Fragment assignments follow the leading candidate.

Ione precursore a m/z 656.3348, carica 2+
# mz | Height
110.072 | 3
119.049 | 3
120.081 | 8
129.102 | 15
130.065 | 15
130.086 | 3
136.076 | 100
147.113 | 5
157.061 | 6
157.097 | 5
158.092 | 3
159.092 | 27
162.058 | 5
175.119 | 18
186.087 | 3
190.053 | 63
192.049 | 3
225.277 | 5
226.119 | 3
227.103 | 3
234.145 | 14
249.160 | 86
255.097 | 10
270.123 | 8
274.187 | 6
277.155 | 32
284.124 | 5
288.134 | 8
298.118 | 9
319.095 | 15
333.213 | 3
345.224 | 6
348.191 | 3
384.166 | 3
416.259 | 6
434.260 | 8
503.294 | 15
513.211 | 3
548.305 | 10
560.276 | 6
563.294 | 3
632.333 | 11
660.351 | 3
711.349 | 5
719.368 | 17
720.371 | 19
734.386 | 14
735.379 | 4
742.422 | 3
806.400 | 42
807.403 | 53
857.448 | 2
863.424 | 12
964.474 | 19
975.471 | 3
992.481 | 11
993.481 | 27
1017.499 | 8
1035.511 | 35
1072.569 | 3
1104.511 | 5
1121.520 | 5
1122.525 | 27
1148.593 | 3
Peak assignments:
147.113,y1
234.145,y2
333.213,y3
434.260,y4
548.305,y5
734.386,y6
863.424,y7
964.474,y8
1035.511,y9
1148.593,y10
277.155,b2
348.191,b3
129.102,y1-H2O
130.086,y1-NH3
1017.499,y9-H2O
560.276,b5-H2O
249.160,a2
136.076,immonium Y
159.092,immonium W
Best match: YLATEWNTVSK 99%
Molecular formula: C60H90N14O19
Calculated monoisotopic mass: 1310.6507 Da
Matched intensity: 46%
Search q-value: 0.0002
Neutral mass: 1310.655 Da
Stretches of unproven order: none

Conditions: The sample comes from Mus musculus. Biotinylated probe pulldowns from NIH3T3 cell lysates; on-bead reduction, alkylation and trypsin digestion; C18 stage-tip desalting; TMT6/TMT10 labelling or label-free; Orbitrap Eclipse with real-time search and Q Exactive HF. Recorded for this sample: strain: NIH3T3; material: cell lysate; extract: biotinylated 20(S)-hydroxycholesterol probe pulldown. Protease for the digest: trypsin. Fragmentation was done with HCD.